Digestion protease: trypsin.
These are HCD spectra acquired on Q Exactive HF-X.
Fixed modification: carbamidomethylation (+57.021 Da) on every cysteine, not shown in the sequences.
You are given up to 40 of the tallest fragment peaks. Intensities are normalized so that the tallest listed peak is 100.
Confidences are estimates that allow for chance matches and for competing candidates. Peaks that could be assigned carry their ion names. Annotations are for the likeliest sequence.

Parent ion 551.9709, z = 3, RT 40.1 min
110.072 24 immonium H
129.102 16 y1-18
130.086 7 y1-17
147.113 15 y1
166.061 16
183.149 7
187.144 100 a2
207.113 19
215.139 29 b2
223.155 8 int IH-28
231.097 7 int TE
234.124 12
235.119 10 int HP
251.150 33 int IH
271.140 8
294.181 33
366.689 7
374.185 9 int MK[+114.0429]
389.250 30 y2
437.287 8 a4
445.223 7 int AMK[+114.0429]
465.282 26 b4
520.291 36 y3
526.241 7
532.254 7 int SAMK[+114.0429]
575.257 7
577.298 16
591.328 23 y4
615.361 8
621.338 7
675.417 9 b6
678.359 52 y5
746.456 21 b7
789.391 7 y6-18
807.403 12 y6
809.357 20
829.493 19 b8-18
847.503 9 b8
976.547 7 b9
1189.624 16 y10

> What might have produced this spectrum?
- TIIHPLATESAMK[+114.0429]K (very high)

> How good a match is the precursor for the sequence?
Expected m/z 551.9713; deviation -0.7 ppm.

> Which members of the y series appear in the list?
y1, y2, y3, y4, y5, y6 and y10.